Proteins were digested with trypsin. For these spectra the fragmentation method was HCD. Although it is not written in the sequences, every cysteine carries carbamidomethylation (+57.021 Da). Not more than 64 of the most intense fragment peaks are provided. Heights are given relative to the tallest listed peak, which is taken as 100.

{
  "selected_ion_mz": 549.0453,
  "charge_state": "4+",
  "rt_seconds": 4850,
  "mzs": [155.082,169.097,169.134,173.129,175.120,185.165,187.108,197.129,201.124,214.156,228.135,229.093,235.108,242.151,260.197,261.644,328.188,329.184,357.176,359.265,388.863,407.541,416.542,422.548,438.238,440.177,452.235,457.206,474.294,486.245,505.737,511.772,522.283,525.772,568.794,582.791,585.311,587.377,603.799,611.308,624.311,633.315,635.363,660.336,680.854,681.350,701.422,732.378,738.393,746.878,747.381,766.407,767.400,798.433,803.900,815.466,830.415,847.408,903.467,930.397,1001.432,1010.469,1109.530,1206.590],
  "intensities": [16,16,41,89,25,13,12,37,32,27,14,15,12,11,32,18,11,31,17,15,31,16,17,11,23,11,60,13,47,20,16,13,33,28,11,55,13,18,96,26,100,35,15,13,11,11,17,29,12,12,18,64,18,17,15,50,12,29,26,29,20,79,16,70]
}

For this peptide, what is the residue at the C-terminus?
K, that is, lysine.

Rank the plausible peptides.
RLHDLMHFNTLNNIDVIK
Match probability: 99%
Competing matches: none

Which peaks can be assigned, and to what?
- b10-H2O 2+, 624.311
- b6, 766.407
- b7 2+, 452.235
- b9 2+, 582.791
- y7, 815.466
- y4, 474.294
- b10 2+, 633.315
- b4, 522.283
- y2, 260.197
- b9 3+, 388.863
- b8 2+, 525.772
- b7, 903.467
- b12 2+ isotope, 747.381
- b4 2+, 261.644
- y5, 587.377
- y6, 701.422
- y7-NH3, 798.433
- b13 2+, 803.900
- y3, 359.265
- b5, 635.363
- int(NN), 229.093
- int(LN), 228.135
- int(NNID), 457.206
- b12 2+, 746.878
- int(IDV), 328.188
- b10 3+, 422.548
- b11-NH3 2+, 681.350
- b11-H2O 2+, 680.854
Apparently also in the isolation window: TVQIPVYDFVSHSR, 3+, precursor 549.95. Ions: y1 175.120, b2 201.124, b3 329.184, y4 486.245, y5 585.311, y6 732.378, y7 847.408, y8 1010.469, y10 1206.590